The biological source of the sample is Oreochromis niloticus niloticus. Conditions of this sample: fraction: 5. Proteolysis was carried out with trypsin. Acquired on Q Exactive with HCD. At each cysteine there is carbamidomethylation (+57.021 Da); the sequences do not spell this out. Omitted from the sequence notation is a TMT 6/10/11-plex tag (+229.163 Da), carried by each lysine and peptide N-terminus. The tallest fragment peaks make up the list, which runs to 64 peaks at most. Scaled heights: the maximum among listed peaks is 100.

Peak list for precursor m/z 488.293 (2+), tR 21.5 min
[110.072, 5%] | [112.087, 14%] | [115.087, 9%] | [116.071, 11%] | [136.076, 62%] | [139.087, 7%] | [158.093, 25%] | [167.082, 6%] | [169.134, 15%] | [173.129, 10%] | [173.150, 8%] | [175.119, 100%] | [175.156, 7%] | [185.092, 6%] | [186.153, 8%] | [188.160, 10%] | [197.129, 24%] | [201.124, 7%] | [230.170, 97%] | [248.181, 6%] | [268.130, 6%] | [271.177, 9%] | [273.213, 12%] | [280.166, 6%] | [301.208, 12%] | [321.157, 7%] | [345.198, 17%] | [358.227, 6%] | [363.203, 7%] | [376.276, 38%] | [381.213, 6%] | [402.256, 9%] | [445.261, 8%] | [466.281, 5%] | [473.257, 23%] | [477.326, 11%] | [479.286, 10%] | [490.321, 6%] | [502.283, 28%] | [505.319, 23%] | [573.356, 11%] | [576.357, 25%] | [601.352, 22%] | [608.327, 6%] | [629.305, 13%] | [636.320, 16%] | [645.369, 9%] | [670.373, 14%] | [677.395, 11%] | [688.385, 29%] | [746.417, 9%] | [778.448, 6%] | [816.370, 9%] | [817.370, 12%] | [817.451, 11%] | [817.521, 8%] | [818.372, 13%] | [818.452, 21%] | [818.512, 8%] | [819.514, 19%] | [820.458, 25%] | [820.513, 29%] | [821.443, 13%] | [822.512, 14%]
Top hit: ATQASLR 35% / TGNVSIR 35%
Different peptides fit this precursor.
Explained peaks (top candidate): y1 at 175.119 | b1 at 301.208 | b2 at 402.256 | b4 at 601.352 | b5 at 688.385 | y1-NH3 at 158.093 | y2-NH3 at 271.177 | b5-H2O at 670.373 | a1 at 273.213 | a4 at 573.356 | precursor-H2O++ at 479.286 | immonium R-NH3 at 112.087 | cleaved tag at 230.170